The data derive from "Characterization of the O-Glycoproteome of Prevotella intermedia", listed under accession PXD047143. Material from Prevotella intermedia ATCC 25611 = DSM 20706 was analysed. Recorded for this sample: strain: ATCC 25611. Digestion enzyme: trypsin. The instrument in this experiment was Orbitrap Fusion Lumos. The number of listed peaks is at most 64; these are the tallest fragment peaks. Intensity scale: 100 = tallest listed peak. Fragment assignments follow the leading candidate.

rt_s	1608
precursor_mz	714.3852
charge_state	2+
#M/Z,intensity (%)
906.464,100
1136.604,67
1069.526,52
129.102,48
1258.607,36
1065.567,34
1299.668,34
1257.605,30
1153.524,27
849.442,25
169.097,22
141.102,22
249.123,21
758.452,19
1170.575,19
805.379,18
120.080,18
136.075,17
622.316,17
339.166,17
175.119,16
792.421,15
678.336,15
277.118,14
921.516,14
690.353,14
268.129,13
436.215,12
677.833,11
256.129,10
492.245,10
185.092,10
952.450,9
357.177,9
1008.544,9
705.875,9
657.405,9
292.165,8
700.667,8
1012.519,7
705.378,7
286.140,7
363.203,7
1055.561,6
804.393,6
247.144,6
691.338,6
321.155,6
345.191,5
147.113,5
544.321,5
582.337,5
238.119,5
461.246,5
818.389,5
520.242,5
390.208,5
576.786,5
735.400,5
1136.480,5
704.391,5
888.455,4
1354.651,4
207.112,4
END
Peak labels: imm Y (136.075), y1 (175.119), b2 (292.165), b3-H2O (345.191), b3 (363.203), y5 (544.321), y6 (657.405), precursor-H2O^2+ (705.378), precursor-NH3^2+ (705.875), y7 (758.452), y8 (921.516), y9 (1008.544), y10 (1065.567), y11 (1136.604), y12 (1299.668)
Sequences that fit: {"KYAGSYTIVNGVR": "secure"}
Molecular formula: C64H102N18O19; Share of listed intensity explained: 26%; Cleavages seen: 9 of 12; Observed mass: 1426.756 Da
Probable second peptide in the scan: APSTYGGGLSVSSSR, 2+, precursor 713.35. Ions: b2 (169.097), b3 (256.129), b4 (357.177), y4 (436.215), b5 (520.242), y6 (622.316), y7 (735.400), y8 (792.421), b9 (804.393), y9 (849.442), y10 (906.464), y11 (1069.526), y12 (1170.575), y13 (1257.605), y14 (1354.651)